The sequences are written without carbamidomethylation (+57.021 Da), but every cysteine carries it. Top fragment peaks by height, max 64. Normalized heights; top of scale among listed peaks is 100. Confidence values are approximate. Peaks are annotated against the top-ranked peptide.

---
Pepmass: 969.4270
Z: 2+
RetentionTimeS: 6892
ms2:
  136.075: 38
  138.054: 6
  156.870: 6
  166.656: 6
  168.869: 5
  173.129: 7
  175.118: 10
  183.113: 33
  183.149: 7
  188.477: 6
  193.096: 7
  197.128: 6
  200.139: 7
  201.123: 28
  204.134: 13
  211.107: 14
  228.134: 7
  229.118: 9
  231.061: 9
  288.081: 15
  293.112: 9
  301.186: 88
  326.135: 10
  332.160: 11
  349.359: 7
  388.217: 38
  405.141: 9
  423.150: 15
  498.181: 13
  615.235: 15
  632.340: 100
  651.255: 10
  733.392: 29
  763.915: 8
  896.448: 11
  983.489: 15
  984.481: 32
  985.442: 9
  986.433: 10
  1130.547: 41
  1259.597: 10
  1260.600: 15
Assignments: 204.134 -> y2 | 301.186 -> y3 | 388.217 -> y4 | 632.340 -> y6 | 733.392 -> y7 | 896.448 -> y8 | 983.489 -> y9 | 1130.547 -> y10 | 1259.597 -> y11 | 229.118 -> b2 | 211.107 -> b2-H2O | 326.135 -> b3-H2O | 498.181 -> b5-H2O | 201.123 -> a2 | 231.061 -> int. DD | 288.081 -> int. DDG | 293.112 -> int. YE | 332.160 -> int. PFS | 136.075 -> immonium Y | 1260.600 -> y11 isotope
Call: EVDDGYEFSYTPFSPGK
Probability correct: 99%
Could also be: n/a
PTMs: none
Chemical formula: C89H120N18O31
Calculated monoisotopic mass: 1936.8367 Da
Matched intensity: 69%
Bond coverage: 10 of 16
Protein's organism: Mytilus edulis

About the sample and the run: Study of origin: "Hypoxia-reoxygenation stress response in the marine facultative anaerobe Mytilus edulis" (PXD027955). Sample origin: Mytilus edulis. Conditions of this sample: material: digestive gland mitochondria; extract: phosphoprotein enrichment; treatment: normoxic control. Protease used: trypsin. Acquisition was done on Q Exactive.